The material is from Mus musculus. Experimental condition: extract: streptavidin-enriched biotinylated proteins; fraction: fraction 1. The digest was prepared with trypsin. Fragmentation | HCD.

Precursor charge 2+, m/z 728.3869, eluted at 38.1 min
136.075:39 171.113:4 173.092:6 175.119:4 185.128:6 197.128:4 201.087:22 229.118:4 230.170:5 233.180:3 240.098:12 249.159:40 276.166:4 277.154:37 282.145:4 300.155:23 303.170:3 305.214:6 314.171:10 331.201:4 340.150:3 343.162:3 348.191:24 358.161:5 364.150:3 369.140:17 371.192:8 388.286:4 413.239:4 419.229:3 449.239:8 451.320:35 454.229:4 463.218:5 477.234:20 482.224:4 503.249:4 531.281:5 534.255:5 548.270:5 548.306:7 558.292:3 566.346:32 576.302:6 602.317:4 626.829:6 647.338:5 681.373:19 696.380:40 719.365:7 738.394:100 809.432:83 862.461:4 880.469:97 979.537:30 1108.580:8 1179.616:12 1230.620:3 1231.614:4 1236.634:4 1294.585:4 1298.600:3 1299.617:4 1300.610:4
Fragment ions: {"y1 +K[+304.2071]": 451.32, "y2 +D": 566.35, "y3 +D": 681.37, "y4 +G": 738.39, "y5 +A": 809.43, "y6 +A": 880.47, "y7 +V": 979.54, "y8 +E": 1108.58, "y9 +A": 1179.62, "b2 +YL": 277.15, "b3 +A": 348.19, "b4 +E": 477.23, "b5 +V": 576.30, "b6 +A": 647.34, "y6-H2O": 862.46, "b5-H2O": 558.29, "a2": 249.16, "a4": 449.24, "a5": 548.31, "internal VA": 171.11, "internal AE-CO": 173.09, "internal LA": 185.13, "internal AE": 201.09, "internal EV": 229.12, "internal AEV-H2O": 282.15, "internal AEV": 300.16, "internal LAE": 314.17, "internal AEVA": 371.19, "internal LAEV": 413.24, "Y immonium": 136.08, "tag ion": 305.21}
Top hit: YLAEVAAGDDK[+304.2071]
Probability correct: 99%
Chemical formula: C58[13C]7H103N13[15N]2O22 | Precursor error: +1.0 ppm | Share of listed intensity explained: 78% | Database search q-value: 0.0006 | Species: Mus musculus | Neutral mass: 1454.759 Da | Residues whose order the peaks leave open: Y1-L2